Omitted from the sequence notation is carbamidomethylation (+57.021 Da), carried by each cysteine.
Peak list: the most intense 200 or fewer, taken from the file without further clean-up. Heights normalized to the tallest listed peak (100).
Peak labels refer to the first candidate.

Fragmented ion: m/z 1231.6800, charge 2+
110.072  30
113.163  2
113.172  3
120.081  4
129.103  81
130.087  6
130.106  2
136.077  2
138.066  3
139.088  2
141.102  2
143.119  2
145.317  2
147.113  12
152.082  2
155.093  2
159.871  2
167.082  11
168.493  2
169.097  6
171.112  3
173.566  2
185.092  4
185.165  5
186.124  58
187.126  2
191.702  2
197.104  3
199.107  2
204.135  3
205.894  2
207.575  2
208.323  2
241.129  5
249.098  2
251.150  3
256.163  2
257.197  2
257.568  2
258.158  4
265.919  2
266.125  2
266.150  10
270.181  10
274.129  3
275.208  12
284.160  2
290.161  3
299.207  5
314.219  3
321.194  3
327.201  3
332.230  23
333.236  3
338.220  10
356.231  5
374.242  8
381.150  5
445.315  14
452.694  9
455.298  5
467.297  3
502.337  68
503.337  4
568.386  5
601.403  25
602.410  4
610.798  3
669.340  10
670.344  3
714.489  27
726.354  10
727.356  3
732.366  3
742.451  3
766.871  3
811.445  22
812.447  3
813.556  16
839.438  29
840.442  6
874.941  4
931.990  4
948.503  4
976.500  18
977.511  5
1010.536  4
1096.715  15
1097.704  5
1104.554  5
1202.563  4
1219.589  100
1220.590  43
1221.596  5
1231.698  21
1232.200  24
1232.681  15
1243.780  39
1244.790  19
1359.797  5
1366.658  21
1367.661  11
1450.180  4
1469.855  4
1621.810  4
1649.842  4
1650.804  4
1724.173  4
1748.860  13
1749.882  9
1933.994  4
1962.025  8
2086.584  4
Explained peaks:
147.113,y1 +K
275.208,y2 +K
332.230,y3 +G
445.315,y4 +L
502.337,y5 +G
601.403,y6 +V
714.489,y7 +L
813.556,y8 +V
1096.715,y11 +PSV
1243.780,y12 +F
258.158,b2 +TR
669.340,b5 +TFY
726.354,b6 +G
839.438,b7 +L
976.500,b8 +H
1104.554,b9 +Q
1219.589,b10 +D
1366.658,b11 +F
732.366,b12 2+ +P
1748.860,b15 +SVV
874.941,b15 2+
129.103,y1-H2O
130.087,y1-NH3
257.197,y2-H2O
314.219,y3-H2O
1469.855,y14-NH3
241.129,b2-NH3
1202.563,b10-NH3
766.871,b13-H2O 2+
811.445,a7
948.503,a8
143.119,internal GL-CO
167.082,internal PS-H2O
171.112,internal GL
185.092,internal PS
186.124,internal GK
251.150,internal LH
266.125,internal HQ
266.150,internal PSV-H2O
270.181,internal LVG
284.160,internal PSV
299.207,internal LGK
327.201,internal VGLG
356.231,internal GLGK
381.150,internal HQD
110.072,imm. H
120.081,imm. F
136.077,imm. Y
130.106,y1-H2O M+1
187.126,internal GK M+1
333.236,y3 M+1
503.337,y5 M+1
602.410,y6 M+1
670.344,b5 M+1
727.356,b6 M+1
812.447,a7 M+1
840.442,b7 M+1
977.511,b8 M+1
1220.590,b10 M+1
1221.596,b10 M+2
1244.790,y12 M+1
1367.661,b11 M+1
ID: TRTFYGLHQDFPSVVLVGLGKK
Assignment confidence: 99%
Close rivals: nothing close
Modified residues: none
Calculated monoisotopic mass: 2461.3482 Da
Precursor error: -1.1 ppm
Explained intensity: 79%
Bond coverage: 17 of 21
Source protein: Cytosol aminopeptidase (LAP3, P28838)
Protein's organism: Homo sapiens
Observed mass: 2461.345 Da

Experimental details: The specimen is from Homo sapiens. Enzyme used for proteolysis: trypsin. Fragmented using HCD.